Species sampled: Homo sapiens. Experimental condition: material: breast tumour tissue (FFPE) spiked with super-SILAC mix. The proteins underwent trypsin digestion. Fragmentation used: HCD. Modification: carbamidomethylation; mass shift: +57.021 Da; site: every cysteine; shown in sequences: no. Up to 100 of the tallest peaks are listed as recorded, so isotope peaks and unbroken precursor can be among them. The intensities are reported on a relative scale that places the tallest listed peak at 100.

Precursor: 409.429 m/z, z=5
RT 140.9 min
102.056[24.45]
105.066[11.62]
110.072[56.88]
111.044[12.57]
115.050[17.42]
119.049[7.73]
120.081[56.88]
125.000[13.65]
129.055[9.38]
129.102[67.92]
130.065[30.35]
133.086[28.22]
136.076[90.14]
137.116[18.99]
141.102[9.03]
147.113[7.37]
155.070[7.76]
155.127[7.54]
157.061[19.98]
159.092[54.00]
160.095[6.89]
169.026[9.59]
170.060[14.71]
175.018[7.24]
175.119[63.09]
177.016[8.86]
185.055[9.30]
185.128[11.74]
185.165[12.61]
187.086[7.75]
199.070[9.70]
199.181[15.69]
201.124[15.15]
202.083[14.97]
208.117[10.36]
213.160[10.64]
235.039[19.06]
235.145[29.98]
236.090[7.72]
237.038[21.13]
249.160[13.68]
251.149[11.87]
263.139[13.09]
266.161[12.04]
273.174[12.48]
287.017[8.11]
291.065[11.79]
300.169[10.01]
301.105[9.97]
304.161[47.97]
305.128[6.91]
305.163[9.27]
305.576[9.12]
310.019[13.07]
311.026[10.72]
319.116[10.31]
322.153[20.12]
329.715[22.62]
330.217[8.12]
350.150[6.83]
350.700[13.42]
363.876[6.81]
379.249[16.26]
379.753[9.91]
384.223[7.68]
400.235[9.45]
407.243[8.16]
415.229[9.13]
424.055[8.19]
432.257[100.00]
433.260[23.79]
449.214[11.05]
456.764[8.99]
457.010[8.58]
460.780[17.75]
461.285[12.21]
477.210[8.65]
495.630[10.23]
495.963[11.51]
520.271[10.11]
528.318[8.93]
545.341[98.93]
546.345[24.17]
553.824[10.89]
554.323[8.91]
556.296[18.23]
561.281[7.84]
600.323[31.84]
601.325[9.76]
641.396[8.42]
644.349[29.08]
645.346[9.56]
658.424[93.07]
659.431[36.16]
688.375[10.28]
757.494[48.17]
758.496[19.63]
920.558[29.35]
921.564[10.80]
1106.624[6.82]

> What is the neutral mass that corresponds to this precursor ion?
Subtract 1.00728 from the m/z and multiply the result by 5: 2042.109 Da.

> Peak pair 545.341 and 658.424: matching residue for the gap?
It works out to 113.083, which fits leucine or isoleucine (L/I) (residue mass 113.084).

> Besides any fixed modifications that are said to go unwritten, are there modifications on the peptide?
The answer is no.

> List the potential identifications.
  SNEDLHKLWYVLLKER - 99%

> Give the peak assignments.
102.056 imm. E
110.072 imm. H
136.076 imm. Y
159.092 imm. W
160.095 imm. W isotope
175.119 y1
185.055 b2-NH3
185.165 VL-CO internal
202.083 b2
208.117 y3-NH3²⁺
213.160 VL internal
235.145 YV-CO internal
251.149 LH internal
263.139 YV internal
266.161 HK internal
273.174 y4²⁺
300.169 LW internal
304.161 y2
305.163 y2 isotope
322.153 WY-CO internal
329.715 y5²⁺
330.217 y5²⁺ isotope
350.150 WY internal
379.249 y6²⁺
379.753 y6²⁺ isotope
407.243 y9³⁺
415.229 y3-NH3
432.257 y3
433.260 y3 isotope
460.780 y7²⁺
461.285 y7²⁺ isotope
495.630 y11³⁺
495.963 y11³⁺ isotope
528.318 y4-NH3
545.341 y4
546.345 y4 isotope
553.824 y8²⁺
554.323 y8²⁺ isotope
641.396 y5-NH3
658.424 y5
659.431 y5 isotope
757.494 y6
758.496 y6 isotope
920.558 y7
921.564 y7 isotope